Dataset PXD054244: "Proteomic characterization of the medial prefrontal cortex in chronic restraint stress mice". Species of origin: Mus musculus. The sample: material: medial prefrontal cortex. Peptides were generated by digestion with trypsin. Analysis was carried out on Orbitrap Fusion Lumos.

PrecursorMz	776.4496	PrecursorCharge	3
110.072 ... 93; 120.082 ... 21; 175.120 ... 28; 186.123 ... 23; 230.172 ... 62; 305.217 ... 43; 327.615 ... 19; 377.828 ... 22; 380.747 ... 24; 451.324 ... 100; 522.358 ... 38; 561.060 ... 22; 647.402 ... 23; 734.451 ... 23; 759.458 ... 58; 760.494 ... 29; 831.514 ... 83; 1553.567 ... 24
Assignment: (tmtpro)-TLQLAVATHQEPPDAK(tmtpro)
Confidence: highly likely
Formula: C91[13C]14H173N23[15N]4O31; Precursor error: +5.5 ppm; Matched intensity: 59%; Cleavages seen: 6 of 15; From protein: Dedicator of cytokinesis protein 8 (Dock8, Q8C147); Measured neutral mass: 2326.327 Da; Residues whose order the peaks leave open: T1-Q3, V6-P12, P13-D14
Fragment annotation:
  451.32 y1
  522.36 y2
  734.45 y4
  647.40 b3
  760.49 b4
  831.51 b5
  110.07 Imm-H
  305.22 intact tag